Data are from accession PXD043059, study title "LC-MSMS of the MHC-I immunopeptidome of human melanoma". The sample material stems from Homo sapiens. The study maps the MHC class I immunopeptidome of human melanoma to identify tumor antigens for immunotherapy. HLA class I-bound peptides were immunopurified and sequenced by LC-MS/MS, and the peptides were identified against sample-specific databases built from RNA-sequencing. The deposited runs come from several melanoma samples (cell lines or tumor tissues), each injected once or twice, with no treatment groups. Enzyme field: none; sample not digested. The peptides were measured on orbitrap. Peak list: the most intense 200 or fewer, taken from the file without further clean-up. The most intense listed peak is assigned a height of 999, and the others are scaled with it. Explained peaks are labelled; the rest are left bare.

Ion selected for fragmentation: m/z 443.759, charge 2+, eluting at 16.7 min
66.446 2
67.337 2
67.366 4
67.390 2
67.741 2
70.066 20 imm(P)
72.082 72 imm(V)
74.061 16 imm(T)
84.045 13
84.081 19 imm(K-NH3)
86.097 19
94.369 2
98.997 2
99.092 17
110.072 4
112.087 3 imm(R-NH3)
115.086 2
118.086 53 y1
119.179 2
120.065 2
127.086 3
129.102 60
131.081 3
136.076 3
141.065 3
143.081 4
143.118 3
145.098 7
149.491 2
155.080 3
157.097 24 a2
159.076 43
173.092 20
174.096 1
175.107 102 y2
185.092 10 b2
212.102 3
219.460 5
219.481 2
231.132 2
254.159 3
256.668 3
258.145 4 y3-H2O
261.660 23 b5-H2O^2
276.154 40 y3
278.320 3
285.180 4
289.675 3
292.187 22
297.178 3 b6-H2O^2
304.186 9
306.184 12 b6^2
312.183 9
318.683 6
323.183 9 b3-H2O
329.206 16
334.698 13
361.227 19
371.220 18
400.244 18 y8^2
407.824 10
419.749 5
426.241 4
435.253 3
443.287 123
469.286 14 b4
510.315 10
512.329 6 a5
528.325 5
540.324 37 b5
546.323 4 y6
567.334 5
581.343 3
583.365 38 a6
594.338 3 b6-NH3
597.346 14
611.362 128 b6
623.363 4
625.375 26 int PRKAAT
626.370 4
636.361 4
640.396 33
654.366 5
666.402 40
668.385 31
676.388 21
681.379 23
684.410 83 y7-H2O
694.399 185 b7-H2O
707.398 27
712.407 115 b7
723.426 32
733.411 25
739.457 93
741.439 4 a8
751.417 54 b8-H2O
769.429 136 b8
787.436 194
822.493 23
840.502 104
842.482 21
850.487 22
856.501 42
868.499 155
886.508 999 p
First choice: SPRKAATGV
Estimated confidence: 99%
Modifications: none
Theoretical neutral mass: 885.5032 Da
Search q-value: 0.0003